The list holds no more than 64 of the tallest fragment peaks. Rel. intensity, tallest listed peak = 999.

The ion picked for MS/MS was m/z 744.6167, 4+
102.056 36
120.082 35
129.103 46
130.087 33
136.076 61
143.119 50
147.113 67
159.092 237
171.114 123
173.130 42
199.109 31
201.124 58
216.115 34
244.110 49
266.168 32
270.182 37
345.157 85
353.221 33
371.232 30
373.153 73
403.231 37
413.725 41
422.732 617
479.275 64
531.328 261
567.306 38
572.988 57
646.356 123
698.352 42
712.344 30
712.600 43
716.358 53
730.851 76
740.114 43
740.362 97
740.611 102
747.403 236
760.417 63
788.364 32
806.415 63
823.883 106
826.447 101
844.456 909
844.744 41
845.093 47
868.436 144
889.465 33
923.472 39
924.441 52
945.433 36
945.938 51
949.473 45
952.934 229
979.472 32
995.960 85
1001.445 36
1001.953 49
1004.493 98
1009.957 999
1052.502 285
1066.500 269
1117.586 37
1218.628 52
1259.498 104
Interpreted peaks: 1009.96 = b(19)++, 844.46 = y(7), 422.73 = y(7)++, 1066.50 = b(20)++, 531.33 = y(4), 159.09 = immonium W, 747.40 = y(6), 952.93 = b(18)++, 868.44 = y(24)+++, 646.36 = y(5), 171.11 = int. PT-CO, 1259.50 = b(12), 740.61 = precursor-NH3++++ M+1, 826.45 = y(7)-H2O, 740.36 = precursor-NH3++++, 345.16 = a(3), 373.15 = b(3), 147.11 = y(1), 479.28 = y(8)++, 806.42 = y(22)+++, 136.08 = immonium Y, 572.99 = y(15)+++, 244.11 = int. GW, 1001.95 = b(19)-NH3++ M+1, 129.10 = y(1)-H2O, 949.47 = y(26)+++, 740.11 = precursor-H2O++++, 698.35 = int. PTDVRE, 413.73 = y(7)-H2O++, 102.06 = a(1), 1001.45 = b(19)-NH3++, 216.12 = int. GW-CO, 130.09 = y(1)-NH3, 266.17 = y(4)++, 199.11 = int. PT
Putative peptide: (+42.01)-SGWADERGGEGDGRIYVGNLPTDVREK 90%
PTMs: acetylation on the N-terminus
Mass error: +7.0 ppm
From protein: Serine/arginine-rich splicing factor 9 (SRSF9, Q13242)
Species: Homo sapiens
Stretches of unproven order: G2-W3, A4-D5, E6-D12, G13-G18, V24-E26

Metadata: Taxon: Homo sapiens. Conditions of this sample: method: Q Exactive, LC-MS/MS. Enzyme used for proteolysis: trypsin. Ion dissociation was performed by HCD.